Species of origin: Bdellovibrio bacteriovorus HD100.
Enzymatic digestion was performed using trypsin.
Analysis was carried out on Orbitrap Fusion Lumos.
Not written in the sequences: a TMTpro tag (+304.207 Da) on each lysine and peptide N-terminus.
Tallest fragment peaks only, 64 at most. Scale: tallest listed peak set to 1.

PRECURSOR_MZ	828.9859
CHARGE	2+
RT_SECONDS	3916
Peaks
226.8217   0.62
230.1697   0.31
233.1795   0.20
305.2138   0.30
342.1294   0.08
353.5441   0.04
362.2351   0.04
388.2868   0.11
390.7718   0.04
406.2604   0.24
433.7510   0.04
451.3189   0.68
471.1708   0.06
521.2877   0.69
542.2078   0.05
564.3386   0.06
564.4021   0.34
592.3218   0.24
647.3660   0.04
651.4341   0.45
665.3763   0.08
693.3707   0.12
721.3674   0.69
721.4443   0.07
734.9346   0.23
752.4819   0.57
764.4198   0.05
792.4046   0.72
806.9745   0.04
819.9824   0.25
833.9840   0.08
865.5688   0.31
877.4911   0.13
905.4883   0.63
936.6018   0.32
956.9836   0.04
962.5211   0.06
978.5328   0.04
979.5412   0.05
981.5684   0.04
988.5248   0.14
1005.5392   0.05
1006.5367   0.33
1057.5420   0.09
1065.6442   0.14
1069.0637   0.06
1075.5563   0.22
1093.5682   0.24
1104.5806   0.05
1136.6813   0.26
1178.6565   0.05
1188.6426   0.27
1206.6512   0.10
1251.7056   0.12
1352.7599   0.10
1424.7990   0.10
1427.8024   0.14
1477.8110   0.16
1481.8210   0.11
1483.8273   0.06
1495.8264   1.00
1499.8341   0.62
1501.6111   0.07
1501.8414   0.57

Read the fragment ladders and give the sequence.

From precursor m/z 828.9859 and charge 2+, the neutral mass comes to 1655.957 Da.

The y ladder begins at 19.018 (water plus a proton) and is read from the C-terminus:
y1 451.3189: +432.3011 = K(+304.21)
y2 564.4021: +113.0832 = L/I
y3 651.4341: +87.0320 = S
y4 752.4819: +101.0478 = T
y5 865.5688: +113.0869 = L/I
y6 936.6018: +71.0330 = A
y7 1065.6442: +129.0424 = E
y8 1136.6813: +71.0371 = A
y9 1251.7056: +115.0243 = D
Spacing between the final y ion and MH+: 405.26 = T with the terminal +304.21

Take a proton (1.007) as the start and read the b series from the N-terminus:
b1 406.2604: +405.2531 = T with the terminal +304.21
b2 521.2877: +115.0273 = D
b3 592.3218: +71.0341 = A
b4 721.3674: +129.0456 = E
b5 792.4046: +71.0372 = A
b6 905.4883: +113.0837 = L/I
b7 1006.5367: +101.0484 = T
b8 1093.5682: +87.0315 = S
b9 1206.6512: +113.0830 = L/I
Gap from the last b ion to MH+ - H2O: 432.30 = K(+304.21)

With a calculated mass of 1655.959 Da, TDAEALTSLK is the matched peptide. Telling L from I takes more than these masses.

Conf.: high
Fragment annotation: 305.2138 = cleaved tag; 406.2604 = b1; 451.3189 = y1; 521.2877 = b2; 564.4021 = y2; 592.3218 = b3; 651.4341 = y3; 693.3707 = a4; 721.3674 = b4; 752.4819 = y4; 792.4046 = b5; 819.9824 = p-18(2+); 865.5688 = y5; 877.4911 = a6; 905.4883 = b6; 936.6018 = y6; 988.5248 = b7-18; 1006.5367 = b7; 1065.6442 = y7; 1075.5563 = b8-18; 1093.5682 = b8; 1136.6813 = y8; 1178.6565 = a9; 1188.6426 = b9-18; 1206.6512 = b9; 1251.7056 = y9